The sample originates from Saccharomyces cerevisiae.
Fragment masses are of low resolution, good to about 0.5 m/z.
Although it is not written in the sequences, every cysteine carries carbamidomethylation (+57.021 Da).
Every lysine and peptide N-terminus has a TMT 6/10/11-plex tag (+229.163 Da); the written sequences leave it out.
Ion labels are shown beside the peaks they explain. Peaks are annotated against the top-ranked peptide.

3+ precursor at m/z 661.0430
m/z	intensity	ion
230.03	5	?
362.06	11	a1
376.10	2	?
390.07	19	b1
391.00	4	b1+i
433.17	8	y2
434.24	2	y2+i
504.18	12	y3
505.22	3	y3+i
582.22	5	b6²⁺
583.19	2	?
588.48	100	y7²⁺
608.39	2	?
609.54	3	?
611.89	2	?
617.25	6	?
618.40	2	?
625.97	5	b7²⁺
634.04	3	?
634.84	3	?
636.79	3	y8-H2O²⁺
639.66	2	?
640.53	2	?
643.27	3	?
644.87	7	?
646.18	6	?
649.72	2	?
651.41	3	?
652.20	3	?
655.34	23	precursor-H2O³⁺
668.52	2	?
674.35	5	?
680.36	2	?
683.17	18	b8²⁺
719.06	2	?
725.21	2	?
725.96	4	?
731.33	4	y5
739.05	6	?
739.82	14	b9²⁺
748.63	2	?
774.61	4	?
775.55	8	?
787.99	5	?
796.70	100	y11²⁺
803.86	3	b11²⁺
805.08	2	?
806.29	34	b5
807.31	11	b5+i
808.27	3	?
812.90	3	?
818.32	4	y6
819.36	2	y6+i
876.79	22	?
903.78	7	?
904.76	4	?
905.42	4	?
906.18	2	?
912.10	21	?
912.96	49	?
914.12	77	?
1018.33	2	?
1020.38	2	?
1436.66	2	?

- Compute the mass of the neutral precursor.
  1980.107 Da, i.e. (m/z − 1.00728) × 3.

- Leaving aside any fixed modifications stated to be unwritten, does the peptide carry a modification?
  No modification to report.

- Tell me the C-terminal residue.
  Lysine, i.e. K.

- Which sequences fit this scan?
  CPFGDKSNLAGK
Est. probability: 0.99

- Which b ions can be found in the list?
  b1, b5, b6, b7, b8, b9 and b11.

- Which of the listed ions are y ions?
  y2, y3, y5, y6, y7 and y11.